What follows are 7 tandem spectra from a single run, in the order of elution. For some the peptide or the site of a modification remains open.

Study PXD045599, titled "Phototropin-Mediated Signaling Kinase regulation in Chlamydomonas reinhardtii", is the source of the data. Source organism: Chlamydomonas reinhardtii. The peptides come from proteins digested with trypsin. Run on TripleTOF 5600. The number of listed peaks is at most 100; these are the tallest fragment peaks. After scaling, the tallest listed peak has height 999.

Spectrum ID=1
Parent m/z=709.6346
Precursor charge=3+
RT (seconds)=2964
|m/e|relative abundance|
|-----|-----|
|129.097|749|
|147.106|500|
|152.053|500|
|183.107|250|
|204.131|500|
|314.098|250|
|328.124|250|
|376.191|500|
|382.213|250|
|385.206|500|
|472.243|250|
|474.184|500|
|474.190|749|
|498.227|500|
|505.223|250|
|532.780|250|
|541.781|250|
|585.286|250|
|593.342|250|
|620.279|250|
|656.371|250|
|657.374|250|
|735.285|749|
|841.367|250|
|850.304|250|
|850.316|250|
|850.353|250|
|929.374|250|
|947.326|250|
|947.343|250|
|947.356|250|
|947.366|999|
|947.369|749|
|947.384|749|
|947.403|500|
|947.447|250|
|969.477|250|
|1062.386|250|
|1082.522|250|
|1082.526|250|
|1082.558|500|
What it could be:
1. IKEVDALS(+79.97)EDPDDDEGDGK 0.90
Formula: C83H132N21O42P | Theoretical neutral mass: 2125.8576 Da | Observed mass: 2125.882 Da
Annotated peaks: 204.131 = y2 | 472.243 = internal-KEVD | 474.184 = y9^2+ | 505.223 = y5 | 541.781 = b10-98^2+ | 656.371 = b6 | 735.285 = y7 | 850.304 = y8 | 947.356 = y9 | 1062.386 = y10 | 1082.526 = b10-98

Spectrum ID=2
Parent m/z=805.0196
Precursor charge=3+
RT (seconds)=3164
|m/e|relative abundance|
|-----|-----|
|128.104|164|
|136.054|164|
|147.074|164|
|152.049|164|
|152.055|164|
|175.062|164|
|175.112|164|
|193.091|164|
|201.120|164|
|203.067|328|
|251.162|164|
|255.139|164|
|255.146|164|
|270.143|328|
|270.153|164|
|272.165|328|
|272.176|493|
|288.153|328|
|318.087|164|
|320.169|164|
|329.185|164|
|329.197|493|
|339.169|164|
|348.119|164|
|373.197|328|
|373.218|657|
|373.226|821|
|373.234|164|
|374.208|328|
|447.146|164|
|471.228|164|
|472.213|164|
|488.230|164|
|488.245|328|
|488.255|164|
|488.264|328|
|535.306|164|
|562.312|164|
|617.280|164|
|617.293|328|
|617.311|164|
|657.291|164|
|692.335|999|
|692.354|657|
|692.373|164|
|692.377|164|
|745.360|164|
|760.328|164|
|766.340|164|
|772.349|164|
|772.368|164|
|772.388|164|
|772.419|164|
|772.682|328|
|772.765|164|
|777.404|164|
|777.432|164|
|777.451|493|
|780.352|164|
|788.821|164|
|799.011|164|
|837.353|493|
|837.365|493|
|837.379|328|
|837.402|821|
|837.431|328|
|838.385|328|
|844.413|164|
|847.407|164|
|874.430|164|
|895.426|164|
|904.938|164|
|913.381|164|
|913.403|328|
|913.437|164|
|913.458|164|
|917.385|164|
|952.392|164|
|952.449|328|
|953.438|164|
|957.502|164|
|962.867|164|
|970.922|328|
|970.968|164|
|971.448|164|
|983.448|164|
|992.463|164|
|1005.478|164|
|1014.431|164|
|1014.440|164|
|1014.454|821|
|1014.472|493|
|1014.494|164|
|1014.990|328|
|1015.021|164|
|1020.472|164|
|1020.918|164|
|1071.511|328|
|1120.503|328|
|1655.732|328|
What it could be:
1. SSISDDELRKS(+79.97)YDGYEDTPR 0.90
2. SSIS(+79.97)DDELRKSYDGYEDTPR 0.05
The doubt is over which residue is modified.
Formula: C97H150N27O43P | Theoretical neutral mass: 2412.0118 Da | Observed mass: 2412.037 Da
Annotated peaks, taking the likeliest candidate: 147.074 = a2 | 255.146 = y2-17 | 270.143 = b3-18 | 272.176 = y2 | 288.153 = b3 | 373.218 = y3 | 471.228 = y4-17 | 472.213 = b5-18 | 488.245 = y4 | 617.293 = y5 | 772.349 = precursor-98^3+ | 780.352 = y6 | 788.821 = b13^2+ | 799.011 = precursor-18^3+ | 837.379 = y7 | 838.385 = y7 isotope | 913.437 = y15-98^2+ | 952.392 = y8 | 970.922 = y16-98^2+ | 1014.454 = y17-98^2+ | 1020.918 = b17^2+

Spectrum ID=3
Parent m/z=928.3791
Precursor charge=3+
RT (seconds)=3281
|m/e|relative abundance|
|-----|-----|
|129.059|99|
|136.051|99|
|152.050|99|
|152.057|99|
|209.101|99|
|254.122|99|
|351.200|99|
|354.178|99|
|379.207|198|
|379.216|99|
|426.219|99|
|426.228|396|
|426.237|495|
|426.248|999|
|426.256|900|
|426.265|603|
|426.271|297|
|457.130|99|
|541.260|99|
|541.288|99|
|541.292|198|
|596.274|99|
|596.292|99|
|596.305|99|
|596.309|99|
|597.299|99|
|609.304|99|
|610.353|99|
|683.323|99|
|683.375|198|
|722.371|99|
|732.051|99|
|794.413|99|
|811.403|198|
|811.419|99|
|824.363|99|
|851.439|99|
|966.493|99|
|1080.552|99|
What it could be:
1. HAAVTELEDGGADS(+79.97)GGS(+79.97)EEQAADPGPR 0.85
Formula: C105H165N33O52P2 | Theoretical neutral mass: 2782.0757 Da | Observed mass: 2782.115 Da
Annotated peaks: 209.101 = b2 | 379.207 = b4 | 426.219 = b8^2+ | 426.248 = y4 | 609.304 = b6 | 722.371 = b7 | 811.403 = y8 | 851.439 = b8

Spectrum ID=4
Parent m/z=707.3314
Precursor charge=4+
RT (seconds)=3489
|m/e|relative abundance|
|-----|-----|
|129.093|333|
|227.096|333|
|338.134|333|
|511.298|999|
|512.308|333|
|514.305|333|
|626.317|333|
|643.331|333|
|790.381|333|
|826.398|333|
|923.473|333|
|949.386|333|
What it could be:
1. KT(+79.97)DEPAPEIAESEEPEAPAEDPAAPR 0.30
2. KTDEPAPEIAES(+79.97)EEPEAPAEDPAAPR 0.30
The doubt is over which residue is modified.
Observed mass: 2825.296 Da
Annotated peaks, taking the likeliest candidate: 511.298 = y5 | 626.317 = y6 | 826.398 = y8 | 923.473 = y9

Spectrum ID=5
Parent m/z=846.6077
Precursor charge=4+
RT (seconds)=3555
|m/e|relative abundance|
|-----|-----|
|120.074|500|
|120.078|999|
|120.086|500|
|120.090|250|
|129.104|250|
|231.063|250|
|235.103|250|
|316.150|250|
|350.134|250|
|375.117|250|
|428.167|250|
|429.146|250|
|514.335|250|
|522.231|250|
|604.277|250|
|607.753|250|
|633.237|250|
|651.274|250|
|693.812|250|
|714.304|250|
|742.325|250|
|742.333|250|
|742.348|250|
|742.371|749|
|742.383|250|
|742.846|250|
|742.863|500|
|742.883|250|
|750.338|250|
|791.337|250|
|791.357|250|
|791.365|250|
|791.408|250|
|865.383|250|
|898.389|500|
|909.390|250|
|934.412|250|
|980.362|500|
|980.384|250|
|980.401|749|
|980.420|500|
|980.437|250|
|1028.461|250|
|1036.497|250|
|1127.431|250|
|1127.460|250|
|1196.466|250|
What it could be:
1. KYDDEVDDFSDDGSDVPLS(+79.97)DSDSEDRKPR 0.40
2. KYDDEVDDFSDDGSDVPLSDS(+79.97)DSEDRKPR 0.25
3. KYDDEVDDFSDDGSDVPLSDSDS(+79.97)EDRKPR 0.20
The doubt is over which residue is modified.
Observed mass: 3382.402 Da
Annotated peaks, taking the likeliest candidate: 120.078 = imm. F | 375.117 = internal-SDDG | 522.231 = b4 | 607.753 = b10^2+ | 651.274 = b5 | 742.371 = y13-98^2+ | 750.338 = b6 | 791.357 = y13^2+ | 865.383 = b7 | 898.389 = y15^2+ | 980.384 = b8 | 1127.460 = b9 | 1196.466 = b10-18

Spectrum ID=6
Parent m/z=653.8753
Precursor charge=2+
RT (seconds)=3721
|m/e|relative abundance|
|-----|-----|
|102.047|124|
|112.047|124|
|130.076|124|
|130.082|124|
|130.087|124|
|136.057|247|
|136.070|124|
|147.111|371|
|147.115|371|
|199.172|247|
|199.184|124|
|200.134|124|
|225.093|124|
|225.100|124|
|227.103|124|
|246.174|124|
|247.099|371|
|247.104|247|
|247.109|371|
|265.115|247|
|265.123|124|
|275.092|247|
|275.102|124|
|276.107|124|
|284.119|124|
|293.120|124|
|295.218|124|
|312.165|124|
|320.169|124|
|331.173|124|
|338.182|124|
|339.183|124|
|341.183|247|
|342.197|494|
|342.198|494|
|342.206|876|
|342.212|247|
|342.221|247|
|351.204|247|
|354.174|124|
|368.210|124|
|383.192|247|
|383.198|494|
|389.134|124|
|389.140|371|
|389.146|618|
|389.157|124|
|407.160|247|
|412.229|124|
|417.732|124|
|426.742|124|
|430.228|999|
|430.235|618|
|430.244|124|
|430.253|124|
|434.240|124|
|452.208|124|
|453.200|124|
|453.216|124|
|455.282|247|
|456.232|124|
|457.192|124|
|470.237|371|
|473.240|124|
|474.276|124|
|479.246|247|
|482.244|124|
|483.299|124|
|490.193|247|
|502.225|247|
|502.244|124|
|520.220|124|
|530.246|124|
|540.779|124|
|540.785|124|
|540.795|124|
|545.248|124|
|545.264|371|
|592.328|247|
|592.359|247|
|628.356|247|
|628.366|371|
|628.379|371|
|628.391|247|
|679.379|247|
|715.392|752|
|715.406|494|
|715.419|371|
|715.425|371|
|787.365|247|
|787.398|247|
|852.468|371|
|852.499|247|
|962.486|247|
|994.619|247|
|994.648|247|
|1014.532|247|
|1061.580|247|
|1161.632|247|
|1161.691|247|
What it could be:
1. LIDLHSPADVVK 0.99
Formula: C59H99N15O18 | Theoretical neutral mass: 1305.7293 Da | Observed mass: 1305.736 Da
Annotated peaks: 130.087 = y1-17 | 147.111 = y1 | 199.184 = a2 | 342.206 = b3 | 417.732 = y8-18^2+ | 455.282 = b4 | 474.276 = y9-18^2+ | 540.785 = y10^2+ | 628.366 = y6 | 679.379 = b6 | 715.392 = y7 | 852.468 = y8 | 962.486 = b9 | 1061.580 = b10

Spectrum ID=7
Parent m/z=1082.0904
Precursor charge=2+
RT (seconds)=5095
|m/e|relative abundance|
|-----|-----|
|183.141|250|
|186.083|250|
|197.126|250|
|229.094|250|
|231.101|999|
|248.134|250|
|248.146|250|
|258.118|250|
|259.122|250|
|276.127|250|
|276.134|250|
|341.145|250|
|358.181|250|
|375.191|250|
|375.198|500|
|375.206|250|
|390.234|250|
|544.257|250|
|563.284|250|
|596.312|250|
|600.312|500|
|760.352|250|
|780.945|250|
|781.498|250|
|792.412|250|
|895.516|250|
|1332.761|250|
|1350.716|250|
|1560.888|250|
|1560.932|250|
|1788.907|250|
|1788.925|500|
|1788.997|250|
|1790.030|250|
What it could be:
1. QFVPMPIEQQTIVVYAATK 0.90
Formula: C100H159N23O28S | Theoretical neutral mass: 2162.1446 Da | Observed mass: 2162.166 Da
Annotated peaks: 276.134 = b2 | 358.181 = b3-17 | 375.206 = b3 | 390.234 = y4 | 780.945 = y14^2+ | 1350.716 = y12 | 1560.888 = y14 | 1788.925 = y16